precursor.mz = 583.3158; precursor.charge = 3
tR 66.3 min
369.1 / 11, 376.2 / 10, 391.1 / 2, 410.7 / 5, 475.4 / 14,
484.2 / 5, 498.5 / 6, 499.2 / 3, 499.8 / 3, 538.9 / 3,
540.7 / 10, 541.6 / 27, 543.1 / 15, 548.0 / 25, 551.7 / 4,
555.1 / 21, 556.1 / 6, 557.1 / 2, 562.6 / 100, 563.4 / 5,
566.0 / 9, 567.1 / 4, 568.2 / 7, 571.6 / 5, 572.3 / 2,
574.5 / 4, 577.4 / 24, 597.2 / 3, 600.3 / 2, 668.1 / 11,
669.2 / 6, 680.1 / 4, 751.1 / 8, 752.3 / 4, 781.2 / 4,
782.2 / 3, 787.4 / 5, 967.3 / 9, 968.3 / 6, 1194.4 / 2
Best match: [TMT6plex]-SSYLASEILWGHR - secure
Modifications: a TMT 6/10/11-plex tag on the N-terminus
Chemical formula: C77[13C]4H123N20[15N]O22
Monoisotopic mass: 1746.9256 Da
Error: -0.0 ppm
Explained intensity: 38%
Bond coverage: 7 of 12
Neutral mass: 1746.926 Da
Order not fixed by the main ion series: S1-L4, S6-E7, G11-H12
Labelled peaks: [(369.1, "y3"), (376.2, "b5^2"), (391.1, "y6^2"), (484.2, "b7^2"), (499.2, "y8^2"), (540.7, "b8^2"), (555.1, "y4"), (556.1, "y4 M+1"), (577.4, "precursor-H2O^3"), (597.2, "b9^2"), (668.1, "y5"), (669.2, "y5 M+1"), (680.1, "b4"), (751.1, "b5"), (752.3, "b5 M+1"), (781.2, "y6"), (787.4, "b12^2"), (967.3, "b7"), (968.3, "b7 M+1")]

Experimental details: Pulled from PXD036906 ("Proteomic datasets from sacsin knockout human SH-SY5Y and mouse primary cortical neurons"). The sample under study is from Mus musculus. Protease used: trypsin. The fragments were produced by CID. Expect fragment mass errors of up to 0.5 m/z.